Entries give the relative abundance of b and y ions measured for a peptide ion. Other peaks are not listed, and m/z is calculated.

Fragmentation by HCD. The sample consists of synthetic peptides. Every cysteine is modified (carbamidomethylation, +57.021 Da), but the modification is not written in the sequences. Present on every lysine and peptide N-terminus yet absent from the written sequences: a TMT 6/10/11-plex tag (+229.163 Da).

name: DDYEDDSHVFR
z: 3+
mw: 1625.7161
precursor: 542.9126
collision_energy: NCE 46
mz_array: [175.119,279.661,322.187,345.197,421.256,460.224,558.315,623.287,645.347,752.330,760.374,867.357,875.401,982.384,1004.443,1069.416]
intensity_array: [37,13,25,19,37,100,10,21,11,8,4,9,3,10,1,1]
label: ["y1","y4^2","y2","b1","y3","b2","y4","b3","y5","b4","y6","b5","y7","b6","y8","b7"]

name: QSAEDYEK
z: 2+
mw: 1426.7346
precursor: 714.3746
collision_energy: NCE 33
mz_array: [358.229,376.276,445.261,505.318,516.298,645.341,668.382,760.367,783.409,912.451,923.431,983.488,1052.473,1070.520]
intensity_array: [68,57,24,15,15,31,100,100,26,13,11,21,26,59]
label: ["b1","y1","b2","y2","b3","b4","y3","b5","y4","y5","b6","y6","b7","y7"]

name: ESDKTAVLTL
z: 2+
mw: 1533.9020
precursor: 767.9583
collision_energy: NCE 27
mz_array: [233.150,346.234,359.213,446.245,510.292,545.811,561.272,595.345,651.887,702.411,974.645,1089.672,1090.615,1176.704,1189.683,1302.767]
intensity_array: [4,1,5,2,4,16,19,65,100,78,11,1,2,1,3,1]
label: ["y2","y3","b1","b2","b5^2","b6^2","b3","b7^2","b8^2","b9^2","y7","y8","b6","y9","b7","b8"]

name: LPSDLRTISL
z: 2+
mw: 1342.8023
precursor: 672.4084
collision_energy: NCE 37
mz_array: [132.102,219.134,343.254,440.307,456.279,501.285,506.803,527.339,563.345,589.367,606.861,642.366,702.451,755.450,817.478,904.510,1001.563]
intensity_array: [2,9,86,2,11,2,5,3,3,19,7,81,100,6,2,2,61]
label: ["y1","y2","b1","b2","b6^2","y9^2","b7^2","b3","b8^2","y5","b9^2","b4","y6","b5","y7","y8","y9"]

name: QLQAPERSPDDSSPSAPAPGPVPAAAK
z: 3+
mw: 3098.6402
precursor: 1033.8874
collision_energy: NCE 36
mz_array: [343.724,358.229,376.276,447.313,470.295,471.313,518.350,518.821,526.806,554.340,570.322,589.387,599.371,602.866,638.385,670.409,676.362,686.440,730.427,733.875,777.391,785.508,820.908,869.434,882.561,896.504,912.950,939.582,948.468,996.995,1024.529,1032.513,1036.635,1052.605,1081.040,1102.579,1107.672,1109.551,1139.637,1158.077,1204.725,1207.611,1215.627,1251.145,1275.762,1291.656,1315.175,1327.175,1351.717,1371.717,1459.847,1466.744,1553.776,1633.911,1640.808,1824.893,1895.930]
intensity_array: [11,11,13,11,1,6,13,35,2,3,1,6,11,6,2,10,17,100,2,40,2,4,10,1,12,3,20,6,33,11,1,30,53,2,2,3,7,10,2,2,17,6,5,2,2,1,1,1,5,4,2,9,1,4,4,1,5]
label: ["y5^2","b1","y1","y2","y8^2","b2","y3","y9^2","b7^2","y10^2","b8^2","y4","b3","y11^2","y12^2","b4","b10^2","y5","y14^2","b11^2","b12^2","y6","b13^2","b14^2","y7","b6","b15^2","y8","b16^2","b17^2","y20^2","b18^2","y9","b7","b19^2","y21^2","y10","b20^2","b8","b21^2","y11","b22^2","y23^2","y24^2","y12","b24^2","y25^2","b25^2","b10","y26^2","y14","b11","b12","y16","b13","b15","b16"]

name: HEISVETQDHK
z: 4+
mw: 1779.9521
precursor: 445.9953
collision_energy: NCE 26
mz_array: [184.118,248.639,257.171,305.182,314.684,348.698,362.531,367.229,376.276,378.714,391.542,429.238,462.753,493.759,496.272,513.335,543.293,586.809,609.356,628.362,643.351,696.388,707.872,756.420,795.456,857.468]
intensity_array: [4,20,6,17,3,14,1,21,10,2,1,20,3,36,50,9,27,100,7,7,9,7,1,2,1,2]
label: ["b1^2","b2^2","y2^2","b3^2","y3^2","b4^2","y7^3","b1","y1","y4^2","y8^3","y5^2","b6^2","y6^2","b2","y2","y7^2","y8^2","b3","y3","y9^2","b4","y10^2","y4","b5","y5"]